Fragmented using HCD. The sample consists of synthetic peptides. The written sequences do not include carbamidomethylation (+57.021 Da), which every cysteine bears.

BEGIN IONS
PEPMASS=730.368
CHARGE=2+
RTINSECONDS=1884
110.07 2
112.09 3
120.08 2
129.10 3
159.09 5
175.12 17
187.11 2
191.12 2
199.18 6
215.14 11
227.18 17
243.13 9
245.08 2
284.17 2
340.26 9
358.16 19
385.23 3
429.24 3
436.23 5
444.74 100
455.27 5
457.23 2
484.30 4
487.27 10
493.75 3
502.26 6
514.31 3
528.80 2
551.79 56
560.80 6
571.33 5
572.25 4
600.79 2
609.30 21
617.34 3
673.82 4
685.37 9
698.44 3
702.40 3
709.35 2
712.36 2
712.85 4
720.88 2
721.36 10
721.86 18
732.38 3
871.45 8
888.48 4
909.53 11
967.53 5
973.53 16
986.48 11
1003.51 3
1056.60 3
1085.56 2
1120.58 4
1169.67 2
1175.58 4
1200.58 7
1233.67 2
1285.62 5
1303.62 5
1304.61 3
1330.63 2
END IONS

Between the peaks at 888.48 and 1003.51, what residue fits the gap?
A difference of 115.03 is observed; it matches aspartate (D), residue mass 115.03.

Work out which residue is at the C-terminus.
The residue is arginine (R).

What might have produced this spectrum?
LEDVDWNSVARR, probability 99%

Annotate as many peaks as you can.
112.09 imm R-17; 159.09 imm W; 175.12 y1; 187.11 SV internal; 215.14 a2; 243.13 b2; 245.08 ED internal; 358.16 b3; 385.23 y3-17; 429.24 a4; 436.23 y7-17(2+); 444.74 y7(2+); 457.23 b4; 484.30 y4-17; 493.75 y8-17(2+); 502.26 y8(2+); 551.79 y9(2+); 571.33 y5-17; 600.79 y10-17(2+); 609.30 y10(2+); 673.82 y11(2+); 685.37 y6-17; 702.40 y6; 721.36 parent-18(2+); 721.86 parent-17(2+); 871.45 y7-17; 888.48 y7; 986.48 y8-17; 1003.51 y8; 1085.56 y9-17; 1200.58 y10-17; 1285.62 b11